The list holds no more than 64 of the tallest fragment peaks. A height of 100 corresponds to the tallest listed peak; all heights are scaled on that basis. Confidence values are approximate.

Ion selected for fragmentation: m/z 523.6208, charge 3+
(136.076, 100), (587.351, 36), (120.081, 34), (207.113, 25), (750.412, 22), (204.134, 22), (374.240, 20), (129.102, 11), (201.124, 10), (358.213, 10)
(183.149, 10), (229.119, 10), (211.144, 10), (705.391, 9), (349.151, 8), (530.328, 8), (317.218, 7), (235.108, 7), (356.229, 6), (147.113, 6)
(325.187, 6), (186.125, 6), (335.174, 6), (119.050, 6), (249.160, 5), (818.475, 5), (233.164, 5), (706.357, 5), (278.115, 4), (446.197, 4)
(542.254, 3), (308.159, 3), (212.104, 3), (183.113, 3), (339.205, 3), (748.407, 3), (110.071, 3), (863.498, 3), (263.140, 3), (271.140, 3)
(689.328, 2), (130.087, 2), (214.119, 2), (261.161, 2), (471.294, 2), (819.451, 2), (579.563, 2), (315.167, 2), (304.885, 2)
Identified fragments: {"120.081": "imm(F)", "129.102": "y1-H2O", "130.087": "y1-NH3", "136.076": "imm(Y)", "147.113": "y1", "183.149": "int PL-CO", "186.125": "y2-H2O", "204.134": "y2", "207.113": "a2", "211.144": "int PL", "212.104": "int NP", "214.119": "int GGV", "233.164": "int LF-CO", "235.108": "b2", "261.161": "int LF", "271.140": "int GGVG", "278.115": "int YN", "317.218": "y3", "325.187": "int NPL", "349.151": "b3", "356.229": "y4-H2O", "358.213": "int PLF", "374.240": "y4", "471.294": "int PLFI", "530.328": "y6", "587.351": "y7", "689.328": "b6-NH3", "706.357": "b6", "750.412": "y8", "863.498": "y9"}
Likeliest peptide: AYNPLFIYGGVGLGK
Assignment confidence: high, 99%
Other contenders: none
PTMs: none; Calculated monoisotopic mass: 1567.8399 Da; Mass error: +0.4 ppm; Explained intensity: 82%; Backbone bonds with an ion: 10 of 14; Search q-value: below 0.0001; Protein: Chromosomal replication initiator protein DnaA (dnaA, P05648)

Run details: Source organism: Bacillus subtilis subsp. subtilis str. 168. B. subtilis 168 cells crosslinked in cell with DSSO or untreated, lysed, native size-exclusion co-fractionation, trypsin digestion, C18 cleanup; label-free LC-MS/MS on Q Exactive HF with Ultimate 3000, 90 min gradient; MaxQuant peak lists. The sample: strain: 168. Protease: trypsin.